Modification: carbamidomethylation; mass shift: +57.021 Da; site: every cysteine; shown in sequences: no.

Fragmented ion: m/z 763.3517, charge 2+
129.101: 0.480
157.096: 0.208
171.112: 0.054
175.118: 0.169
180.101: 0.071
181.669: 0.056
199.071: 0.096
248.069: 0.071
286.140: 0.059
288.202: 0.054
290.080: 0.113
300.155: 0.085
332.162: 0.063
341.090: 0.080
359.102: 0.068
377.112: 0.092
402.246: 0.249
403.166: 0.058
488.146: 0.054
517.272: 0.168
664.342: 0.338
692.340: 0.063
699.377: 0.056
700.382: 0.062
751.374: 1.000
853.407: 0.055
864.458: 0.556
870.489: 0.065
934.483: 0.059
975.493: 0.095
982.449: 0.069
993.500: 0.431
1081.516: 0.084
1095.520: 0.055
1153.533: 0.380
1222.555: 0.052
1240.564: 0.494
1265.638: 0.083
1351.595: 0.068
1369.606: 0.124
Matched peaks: 751.374 [y6], 864.458 [y7], 1240.564 [y10], 129.101 [a2], 993.500 [y8], 1153.533 [y9], 664.342 [y5], 402.246 [y3], 157.096 [b2], 175.118 [y1], 517.272 [y4], 1369.606 [y11], 290.080 [internal CE], 975.493 [y8-H2O], 377.112 [internal ESC], 248.069 [internal SC], 1351.595 [b12], 359.102 [internal ESC-H2O], 286.140 [b3], 403.166 [internal CEL], 288.202 [y2], 1222.555 [y10-H2O]
Possible peptides:
1) GVESCELSFDNLR, 99%
Modified residues: only the fixed ones
Molecular formula: C63H100N18O24S
Mass error: +0.6 ppm
Cleavages seen: 11 of 12
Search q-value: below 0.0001
Protein match: Probable acyl-CoA dehydrogenase FadE3 (fadE3, P96397)
Residues: 210-222
Species: Mycobacterium tuberculosis
Measured neutral mass: 1524.689 Da
Likely also present: LM(ox)ALVEYSADEIR (2+), giving 332.162 [b3], 853.407 [y7], 982.449 [y8], 1081.516 [y9], 1265.638 [y11]

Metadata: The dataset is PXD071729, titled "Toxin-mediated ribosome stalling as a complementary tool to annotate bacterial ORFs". organism=Mycobacterium tuberculosis H37Rv. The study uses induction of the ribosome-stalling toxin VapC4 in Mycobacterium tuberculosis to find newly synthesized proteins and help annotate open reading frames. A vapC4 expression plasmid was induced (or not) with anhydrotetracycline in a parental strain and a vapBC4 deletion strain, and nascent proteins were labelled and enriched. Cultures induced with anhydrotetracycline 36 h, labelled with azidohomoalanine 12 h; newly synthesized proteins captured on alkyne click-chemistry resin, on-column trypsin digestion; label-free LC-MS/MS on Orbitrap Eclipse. The sample was digested using trypsin. Analysis was carried out on Orbitrap Eclipse.